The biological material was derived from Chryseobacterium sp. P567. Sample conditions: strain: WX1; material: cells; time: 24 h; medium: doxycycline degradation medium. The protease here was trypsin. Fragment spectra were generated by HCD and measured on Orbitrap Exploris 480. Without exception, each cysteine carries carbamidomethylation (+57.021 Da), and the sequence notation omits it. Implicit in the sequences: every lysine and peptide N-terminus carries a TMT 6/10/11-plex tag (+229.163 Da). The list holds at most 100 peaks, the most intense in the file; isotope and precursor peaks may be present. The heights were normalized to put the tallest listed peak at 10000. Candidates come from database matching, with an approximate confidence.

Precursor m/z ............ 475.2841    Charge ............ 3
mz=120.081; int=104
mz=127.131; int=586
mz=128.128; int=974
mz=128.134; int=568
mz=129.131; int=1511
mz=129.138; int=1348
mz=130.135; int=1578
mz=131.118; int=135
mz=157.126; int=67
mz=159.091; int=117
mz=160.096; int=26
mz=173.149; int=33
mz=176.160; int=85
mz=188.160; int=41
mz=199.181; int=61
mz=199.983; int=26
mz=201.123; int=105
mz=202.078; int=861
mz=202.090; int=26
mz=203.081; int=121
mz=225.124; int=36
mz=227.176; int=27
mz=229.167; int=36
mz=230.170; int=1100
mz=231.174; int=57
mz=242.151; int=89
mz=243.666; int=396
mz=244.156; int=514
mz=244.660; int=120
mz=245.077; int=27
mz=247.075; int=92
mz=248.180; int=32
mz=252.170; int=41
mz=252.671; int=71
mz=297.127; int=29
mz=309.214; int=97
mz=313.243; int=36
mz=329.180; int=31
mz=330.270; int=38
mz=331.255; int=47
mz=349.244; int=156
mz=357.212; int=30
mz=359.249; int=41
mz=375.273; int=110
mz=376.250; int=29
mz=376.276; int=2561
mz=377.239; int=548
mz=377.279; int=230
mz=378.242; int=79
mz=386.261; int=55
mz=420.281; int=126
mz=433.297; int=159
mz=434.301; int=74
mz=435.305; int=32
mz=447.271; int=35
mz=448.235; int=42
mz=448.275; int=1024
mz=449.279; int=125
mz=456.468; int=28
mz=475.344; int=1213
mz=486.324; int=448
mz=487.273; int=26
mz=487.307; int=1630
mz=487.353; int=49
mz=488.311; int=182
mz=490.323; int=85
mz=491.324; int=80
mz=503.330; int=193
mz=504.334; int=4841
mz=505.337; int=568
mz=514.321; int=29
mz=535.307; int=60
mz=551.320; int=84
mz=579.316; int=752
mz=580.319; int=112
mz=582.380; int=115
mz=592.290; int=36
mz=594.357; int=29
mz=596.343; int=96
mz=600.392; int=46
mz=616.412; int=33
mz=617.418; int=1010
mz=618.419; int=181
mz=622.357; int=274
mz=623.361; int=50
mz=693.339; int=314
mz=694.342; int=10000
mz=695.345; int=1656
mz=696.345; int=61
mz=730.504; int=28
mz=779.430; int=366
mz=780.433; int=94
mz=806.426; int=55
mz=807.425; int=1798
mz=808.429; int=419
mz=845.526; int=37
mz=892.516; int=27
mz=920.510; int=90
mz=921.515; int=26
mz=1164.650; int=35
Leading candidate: FAMDIIQK
Certainty: 0.99
Lower-ranked matches: none close
Mods: only the fixed ones
Chemical formula: C60[13C]8H112N12[15N]2O16S
Share of listed intensity explained: 87%
Bonds covered: 7 of 7
Observed mass: 1422.830 Da
Peak identities: 120.081 imm. F | 127.131 tag reporter | 128.128 tag reporter | 128.134 tag reporter | 129.131 tag reporter | 129.138 tag reporter | 130.135 tag reporter | 199.181 int. II-CO | 227.176 int. II | 230.170 tag ion | 231.174 tag ion iso1 | 242.151 int. IQ | 244.156 y2-NH3++ | 244.660 y2-NH3++ iso1 | 247.075 int. MD | 252.671 y2++ | 309.214 y3++ | 349.244 a1 | 359.249 y1-NH3 | 376.276 y1 | 377.239 b1 | 377.279 y1 iso1 | 378.242 b1 iso1 | 420.281 a2 | 448.275 b2 | 449.279 b2 iso1 | 486.324 y2-H2O | 487.307 y2-NH3 | 488.311 y2-NH3 iso1 | 504.334 y2 | 505.337 y2 iso1 | 551.320 a3 | 579.316 b3 | 580.319 b3 iso1 | 600.392 y3-NH3 | 617.418 y3 | 618.419 y3 iso1 | 694.342 b4 | 695.345 b4 iso1 | 696.345 b4 iso2 | 730.504 y4 | 779.430 a5 | 780.433 a5 iso1 | 807.425 b5 | 808.429 b5 iso1 | 845.526 y5 | 892.516 a6 | 920.510 b6 | 921.515 b6 iso1